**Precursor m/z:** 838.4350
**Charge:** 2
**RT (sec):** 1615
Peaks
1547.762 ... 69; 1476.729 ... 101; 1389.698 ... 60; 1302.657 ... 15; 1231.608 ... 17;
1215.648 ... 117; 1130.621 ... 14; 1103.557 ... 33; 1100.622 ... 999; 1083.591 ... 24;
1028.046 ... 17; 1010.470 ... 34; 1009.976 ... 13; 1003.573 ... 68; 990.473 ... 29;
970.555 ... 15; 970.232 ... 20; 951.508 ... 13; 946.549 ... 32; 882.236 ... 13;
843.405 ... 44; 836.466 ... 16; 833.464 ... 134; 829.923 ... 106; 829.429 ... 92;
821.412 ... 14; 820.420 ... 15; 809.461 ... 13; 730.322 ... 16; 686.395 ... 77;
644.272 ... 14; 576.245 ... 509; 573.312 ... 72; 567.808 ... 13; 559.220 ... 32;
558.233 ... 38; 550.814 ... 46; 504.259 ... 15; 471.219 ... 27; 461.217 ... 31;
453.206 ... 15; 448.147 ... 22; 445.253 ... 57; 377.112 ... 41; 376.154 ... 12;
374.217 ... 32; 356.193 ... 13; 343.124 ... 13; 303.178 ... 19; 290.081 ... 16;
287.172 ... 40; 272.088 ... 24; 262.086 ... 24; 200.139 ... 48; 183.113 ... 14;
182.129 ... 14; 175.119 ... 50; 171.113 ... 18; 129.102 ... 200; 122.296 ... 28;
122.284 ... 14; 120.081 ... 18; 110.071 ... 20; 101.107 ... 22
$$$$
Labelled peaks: 175.119 y1 +R | 303.178 y2 +Q | 374.217 y3 +A | 445.253 y4 +A | 573.312 y5 +Q | 686.395 y6 +L | 833.464 y7 +F | 946.549 y8 +L | 1003.573 y9 +G | 1100.622 y10 +P | 550.814 y10++ | 1215.648 y11 +D | 1389.698 y12 +C[+71.0371] | 1476.729 y13 +S | 1547.762 y14 +A | 200.139 b2 +KA | 287.172 b3 +S | 461.217 b4 +C[+71.0371] | 576.245 b5 +D | 730.322 b7 +PG | 843.405 b8 +L | 990.473 b9 +F | 1103.557 b10 +L | 1231.608 b11 +Q | 1302.657 b12 +A | 1083.591 y10-NH3 | 182.129 b2-H2O | 183.113 b2-NH3 | 558.233 b5-H2O | 559.220 b5-NH3 | 101.107 a1 | 829.429 precursor-H2O++ | 829.923 precursor-NH3++ | 171.113 internal GL | 262.086 internal SC[+71.0371] | 290.081 internal C[+71.0371]D | 377.112 internal SC[+71.0371]D | 120.081 immonium F
Call: KASC[+71.0371]DPGLFLQAAQR [0.90]
Modifications: propionamide on C4
Elemental formula: C72H118N22O22S
Error: +2.5 ppm
Intensity explained: 84%
Bond coverage: 14 of 14
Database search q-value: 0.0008
Protein's organism: Akkermansia muciniphila
Neutral mass: 1674.855 Da
Order taken from the database: none

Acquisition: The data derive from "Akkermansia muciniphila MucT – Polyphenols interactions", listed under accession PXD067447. Derived from Akkermansia muciniphila ATCC BAA-835. Conditions of this sample: strain: MucT (ATCC BAA-835); material: cells; medium: basal medium; treatment: vehicle control; time: 21 h. The protein sample was treated with trypsin for digestion. Spectra were recorded on Orbitrap Exploris 480 using HCD fragmentation.